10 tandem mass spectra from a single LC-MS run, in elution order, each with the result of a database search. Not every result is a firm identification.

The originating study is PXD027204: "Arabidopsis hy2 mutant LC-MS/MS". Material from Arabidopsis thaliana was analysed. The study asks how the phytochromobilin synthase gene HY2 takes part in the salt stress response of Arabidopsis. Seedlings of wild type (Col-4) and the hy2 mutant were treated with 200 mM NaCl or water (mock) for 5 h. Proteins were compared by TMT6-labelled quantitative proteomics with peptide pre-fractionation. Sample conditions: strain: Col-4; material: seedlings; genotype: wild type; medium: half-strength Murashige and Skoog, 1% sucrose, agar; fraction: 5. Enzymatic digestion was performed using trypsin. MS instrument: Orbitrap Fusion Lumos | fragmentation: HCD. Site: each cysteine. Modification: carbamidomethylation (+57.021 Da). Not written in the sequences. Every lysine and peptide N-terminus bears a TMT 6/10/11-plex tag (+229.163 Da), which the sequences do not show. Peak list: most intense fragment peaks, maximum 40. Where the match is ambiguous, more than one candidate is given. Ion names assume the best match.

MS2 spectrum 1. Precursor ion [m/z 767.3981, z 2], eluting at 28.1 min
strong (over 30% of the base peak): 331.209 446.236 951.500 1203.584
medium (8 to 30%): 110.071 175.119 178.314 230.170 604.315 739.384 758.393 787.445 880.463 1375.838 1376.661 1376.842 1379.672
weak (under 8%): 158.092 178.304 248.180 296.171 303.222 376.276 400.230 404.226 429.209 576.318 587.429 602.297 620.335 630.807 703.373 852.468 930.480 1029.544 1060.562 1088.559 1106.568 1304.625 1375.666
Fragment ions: 175.119 -> y1; 331.209 -> y3; 446.236 -> y4; 930.480 -> y8; 604.315 -> b4; 880.463 -> b6; 951.500 -> b7; 1088.559 -> b8; 1203.584 -> b9; 602.297 -> b9²⁺; 630.807 -> b10²⁺; 158.092 -> y1-NH3; 429.209 -> y4-NH3; 303.222 -> a1; 576.318 -> a4; 852.468 -> a6; 1060.562 -> a8; 758.393 -> p-H2O²⁺; 110.071 -> H immonium; 230.170 -> tag ion
Potential peptides:
  TSGEYLAHN[+0.9840]GVR	99%
Monoisotopic mass: 1532.7786 Da; Mass error: +2.0 ppm

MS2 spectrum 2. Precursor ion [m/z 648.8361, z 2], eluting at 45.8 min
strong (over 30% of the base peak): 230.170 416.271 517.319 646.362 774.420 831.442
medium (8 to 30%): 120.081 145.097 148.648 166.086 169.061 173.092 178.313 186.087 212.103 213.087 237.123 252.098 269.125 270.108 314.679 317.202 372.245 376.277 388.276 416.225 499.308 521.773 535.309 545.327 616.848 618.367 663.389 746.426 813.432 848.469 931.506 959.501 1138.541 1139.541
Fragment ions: 166.086 -> y1; 237.123 -> y2; 317.202 -> b1; 416.271 -> b2; 517.319 -> b3; 646.362 -> b4; 774.420 -> b5; 831.442 -> b6; 959.501 -> b7; 499.308 -> b3-H2O; 813.432 -> b6-H2O; 388.276 -> a2; 618.367 -> a4; 746.426 -> a5; 931.506 -> a7; 145.097 -> internal TA-CO; 173.092 -> internal TA; 186.087 -> internal QG; 120.081 -> F immonium; 230.170 -> tag ion
Potential peptides:
  SVTEQGQTAF	99%
Monoisotopic mass: 1295.6560 Da; Mass error: +1.2 ppm; Taxon: Arabidopsis thaliana; Cleavage: one end was not made by the enzyme

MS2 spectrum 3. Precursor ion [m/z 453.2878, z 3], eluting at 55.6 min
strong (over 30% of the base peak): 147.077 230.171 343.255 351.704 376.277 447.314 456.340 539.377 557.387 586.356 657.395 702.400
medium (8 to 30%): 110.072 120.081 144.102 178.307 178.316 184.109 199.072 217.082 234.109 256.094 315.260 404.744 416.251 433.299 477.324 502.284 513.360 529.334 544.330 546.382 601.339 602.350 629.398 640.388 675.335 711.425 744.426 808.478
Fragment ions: 376.277 -> y1; 447.314 -> y2; 544.330 -> y3; 702.400 -> y5; 351.704 -> y5²⁺; 343.255 -> b1; 456.340 -> b2; 557.387 -> b3; 539.377 -> b3-H2O; 315.260 -> a1; 199.072 -> internal TD[-18.0106]; 256.094 -> internal GTD[-18.0106]; 230.171 -> tag ion
Potential peptides:
  IITVGTD[-18.0106]AK	85%
Monoisotopic mass: 1356.8382 Da; Mass error: +2.4 ppm

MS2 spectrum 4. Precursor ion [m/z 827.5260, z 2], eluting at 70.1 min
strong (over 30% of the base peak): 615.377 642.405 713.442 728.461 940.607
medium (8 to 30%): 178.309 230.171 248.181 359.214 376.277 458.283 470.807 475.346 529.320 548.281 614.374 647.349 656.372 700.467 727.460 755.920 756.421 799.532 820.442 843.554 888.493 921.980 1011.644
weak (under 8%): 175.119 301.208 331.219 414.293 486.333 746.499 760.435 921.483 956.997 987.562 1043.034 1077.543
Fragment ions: 376.277 -> y1; 475.346 -> y2; 746.499 -> y5; 843.554 -> y6; 940.607 -> y7; 470.807 -> y7²⁺; 1011.644 -> y8; 359.214 -> b1; 458.283 -> b2; 529.320 -> b3; 642.405 -> b4; 713.442 -> b5; 331.219 -> a1; 230.171 -> tag ion
Potential peptides:
  EVALAPPGTIVK picked at isotope +1	99%
Monoisotopic mass: 1652.0278 Da

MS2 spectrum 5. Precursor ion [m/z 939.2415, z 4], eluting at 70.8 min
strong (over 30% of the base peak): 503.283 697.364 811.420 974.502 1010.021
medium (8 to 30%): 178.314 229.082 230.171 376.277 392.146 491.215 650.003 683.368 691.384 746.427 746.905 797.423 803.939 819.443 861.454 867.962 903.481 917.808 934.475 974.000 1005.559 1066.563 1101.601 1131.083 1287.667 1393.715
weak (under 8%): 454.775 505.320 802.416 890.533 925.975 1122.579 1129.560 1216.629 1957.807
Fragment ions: 376.277 -> y1; 505.320 -> y2; 691.384 -> y4; 819.443 -> y5; 934.475 -> y6; 746.427 -> y9²⁺; 803.939 -> y10²⁺; 861.454 -> y11²⁺; 925.975 -> y12²⁺; 974.502 -> y13²⁺; 650.003 -> y13³⁺; 1010.021 -> y14²⁺; 1066.563 -> y15²⁺; 1131.083 -> y16²⁺; 890.533 -> b5; 1005.559 -> b6; 503.283 -> b6²⁺; 1393.715 -> b10; 697.364 -> b10²⁺; 746.905 -> b11²⁺; 811.420 -> b12²⁺; 867.962 -> b13²⁺; 903.481 -> b14²⁺; 802.416 -> y5-NH3; 1122.579 -> y16-NH3²⁺; 230.171 -> tag ion
Potential peptides:
  RYEIVN[+0.9840]GTTEVELAPEDDTKVDQGEEK picked at isotope +1	90%
Monoisotopic mass: 3751.9248 Da

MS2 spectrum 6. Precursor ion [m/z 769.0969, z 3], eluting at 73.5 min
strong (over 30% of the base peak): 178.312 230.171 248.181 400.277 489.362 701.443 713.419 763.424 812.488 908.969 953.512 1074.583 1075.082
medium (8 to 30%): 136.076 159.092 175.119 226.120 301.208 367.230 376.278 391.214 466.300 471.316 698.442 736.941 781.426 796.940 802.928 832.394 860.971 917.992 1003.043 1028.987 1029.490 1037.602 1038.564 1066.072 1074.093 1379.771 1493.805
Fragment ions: 376.278 -> y1; 489.362 -> y2; 701.443 -> y4; 1493.805 -> y10; 796.940 -> y11²⁺; 860.971 -> y12²⁺; 917.992 -> y13²⁺; 953.512 -> y14²⁺; 1003.043 -> y15²⁺; 301.208 -> b1; 400.277 -> b2; 471.316 -> b3; 713.419 -> b5; 812.488 -> b6; 802.928 -> b12²⁺; 908.969 -> b14²⁺; 763.424 -> p-NH3³⁺; 136.076 -> Y immonium; 230.171 -> tag ion
Potential peptides:
  AVANQVVD[-18.0106]NYYRPDLK	80%

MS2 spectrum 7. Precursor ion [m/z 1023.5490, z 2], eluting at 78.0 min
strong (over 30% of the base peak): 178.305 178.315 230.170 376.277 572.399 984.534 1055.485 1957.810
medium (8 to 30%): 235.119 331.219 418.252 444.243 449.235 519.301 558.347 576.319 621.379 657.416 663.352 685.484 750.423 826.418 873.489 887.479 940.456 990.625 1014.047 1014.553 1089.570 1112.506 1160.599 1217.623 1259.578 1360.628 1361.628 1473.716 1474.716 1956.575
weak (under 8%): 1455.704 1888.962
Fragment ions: 376.277 -> y1; 572.399 -> y3; 685.484 -> y4; 990.625 -> y7; 331.219 -> b1; 418.252 -> b2; 519.301 -> b3; 576.319 -> b4; 663.352 -> b5; 826.418 -> b6; 940.456 -> b7; 1055.485 -> b8; 1112.506 -> b9; 1259.578 -> b10; 1360.628 -> b11; 1473.716 -> b12; 1455.704 -> b12-H2O; 1014.047 -> p-H2O²⁺; 230.170 -> tag ion; 1014.553 -> p-H2O²⁺ 13C; 1361.628 -> b11 13C; 1474.716 -> b12 13C
Potential peptides:
  TSTGSYNDGFTLPVK picked at isotope +1	90%
Monoisotopic mass: 2044.0883 Da; Taxon: Arabidopsis thaliana

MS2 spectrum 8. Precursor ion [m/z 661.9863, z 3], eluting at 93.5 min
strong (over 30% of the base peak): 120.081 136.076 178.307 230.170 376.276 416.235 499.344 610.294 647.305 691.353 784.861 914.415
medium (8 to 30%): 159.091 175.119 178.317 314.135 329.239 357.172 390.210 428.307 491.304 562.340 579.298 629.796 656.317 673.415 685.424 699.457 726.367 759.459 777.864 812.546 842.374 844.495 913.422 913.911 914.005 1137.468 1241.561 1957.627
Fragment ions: 175.119 -> y1; 691.353 -> y7; 629.796 -> y12²⁺; 784.861 -> y14²⁺; 842.374 -> y15²⁺; 416.235 -> b2; 579.298 -> b3; 726.367 -> b4; 1241.561 -> y12-NH3; 656.317 -> p-NH3³⁺; 120.081 -> F immonium; 136.076 -> Y immonium; 230.170 -> tag ion
Potential peptides:
  ADYFPYGIDFGGPTGR, carrying a sodium ion in place of a proton (+21.982 Da) at an undetermined site	40%

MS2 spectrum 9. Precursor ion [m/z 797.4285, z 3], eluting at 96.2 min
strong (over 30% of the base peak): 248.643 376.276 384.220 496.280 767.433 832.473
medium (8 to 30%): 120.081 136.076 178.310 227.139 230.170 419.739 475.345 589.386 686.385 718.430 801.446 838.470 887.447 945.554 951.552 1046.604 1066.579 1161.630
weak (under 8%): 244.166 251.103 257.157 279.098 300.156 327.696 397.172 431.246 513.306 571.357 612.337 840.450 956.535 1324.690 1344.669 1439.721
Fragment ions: 801.446 -> y7; 431.246 -> b2; 956.535 -> b8; 571.357 -> y5-H2O; 686.385 -> y6-H2O; 1324.690 -> b12-H2O; 120.081 -> F immonium; 230.170 -> tag ion
Potential peptides:
  NSLLGGANVDN[+0.9840]GFVPDTLLSR picked at isotope +1	50%
  NSLLGGANVDNGFVPDTLLSR picked at isotope +2	5%
The 1 Da shift has two readings: isotope or deamidation.

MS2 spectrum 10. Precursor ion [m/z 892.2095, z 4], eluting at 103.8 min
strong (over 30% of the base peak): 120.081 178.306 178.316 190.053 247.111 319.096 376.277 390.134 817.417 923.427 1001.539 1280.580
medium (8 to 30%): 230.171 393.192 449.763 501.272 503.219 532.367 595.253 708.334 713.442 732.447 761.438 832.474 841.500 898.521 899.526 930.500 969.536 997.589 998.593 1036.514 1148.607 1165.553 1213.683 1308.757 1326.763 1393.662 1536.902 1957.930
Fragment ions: 376.277 -> y1; 761.438 -> y5; 832.474 -> y6; 969.536 -> y7; 817.417 -> b5; 930.500 -> b6; 1001.539 -> b7; 1148.607 -> b8; 120.081 -> F immonium; 230.171 -> tag ion
Potential peptides:
  LTDEEIAFISQSATNYSNLAQAHAAENAK	90%
Monoisotopic mass: 3564.8102 Da; Mass error: -0.4 ppm; Taxon: Arabidopsis thaliana